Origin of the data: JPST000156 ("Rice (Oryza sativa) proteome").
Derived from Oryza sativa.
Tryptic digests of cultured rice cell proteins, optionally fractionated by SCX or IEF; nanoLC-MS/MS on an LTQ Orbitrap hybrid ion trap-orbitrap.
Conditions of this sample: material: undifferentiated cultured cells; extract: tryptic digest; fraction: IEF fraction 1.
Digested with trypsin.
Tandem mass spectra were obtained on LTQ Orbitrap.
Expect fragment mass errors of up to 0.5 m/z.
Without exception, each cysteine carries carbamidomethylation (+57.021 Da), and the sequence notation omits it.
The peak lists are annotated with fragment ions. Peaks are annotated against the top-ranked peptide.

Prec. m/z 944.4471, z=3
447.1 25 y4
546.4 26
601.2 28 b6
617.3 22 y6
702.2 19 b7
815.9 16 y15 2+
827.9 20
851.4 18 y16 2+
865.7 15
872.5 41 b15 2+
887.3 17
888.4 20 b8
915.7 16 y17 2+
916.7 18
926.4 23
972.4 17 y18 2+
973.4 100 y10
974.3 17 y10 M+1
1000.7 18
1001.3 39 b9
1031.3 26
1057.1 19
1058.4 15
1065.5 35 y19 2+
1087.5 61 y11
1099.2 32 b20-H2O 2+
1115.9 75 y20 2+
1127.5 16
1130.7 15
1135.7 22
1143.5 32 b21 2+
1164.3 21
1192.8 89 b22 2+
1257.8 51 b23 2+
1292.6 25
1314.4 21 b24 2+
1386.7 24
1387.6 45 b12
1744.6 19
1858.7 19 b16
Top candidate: LADAMVTWIEAWDELNPSTAAVENGK
Certainty: 90%
Competing matches: -
Elemental formula: C125H191N31O42S | Monoisotopic mass: 2830.3484 Da | Mass error: -10.2 ppm | Intensity explained: 71% | Backbone bonds with an ion: 14 of 25 | Measured neutral mass: 2830.319 Da